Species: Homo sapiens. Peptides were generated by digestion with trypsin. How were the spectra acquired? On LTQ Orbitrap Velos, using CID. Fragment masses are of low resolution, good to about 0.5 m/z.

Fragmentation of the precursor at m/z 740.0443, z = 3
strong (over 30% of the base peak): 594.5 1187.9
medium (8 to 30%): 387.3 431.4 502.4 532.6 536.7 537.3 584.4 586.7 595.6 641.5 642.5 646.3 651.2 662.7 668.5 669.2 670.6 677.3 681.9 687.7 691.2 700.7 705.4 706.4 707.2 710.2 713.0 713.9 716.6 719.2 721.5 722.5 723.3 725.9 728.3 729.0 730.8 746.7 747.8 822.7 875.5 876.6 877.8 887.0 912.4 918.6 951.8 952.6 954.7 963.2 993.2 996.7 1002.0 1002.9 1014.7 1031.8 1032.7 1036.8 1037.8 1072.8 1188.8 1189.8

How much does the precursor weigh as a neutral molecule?
Neutral mass = 3 × (m/z − 1.00728) = 2217.111 Da.

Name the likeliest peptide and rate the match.
TNTEEKNTLPSKETIQQEK
Estimated probability: 99%

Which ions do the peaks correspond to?
y4: 532.6
y10++: 594.5
y11++: 651.2
y6: 746.7
y14++: 822.7
y7: 875.5
y7 isotope: 876.6
b8: 918.6
y16++: 951.8
b9: 1031.8
b9 isotope: 1032.7
b18++: 1036.8
y10: 1187.9
y10 isotope: 1188.8

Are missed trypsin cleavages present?
2 missed: after K6 and K12.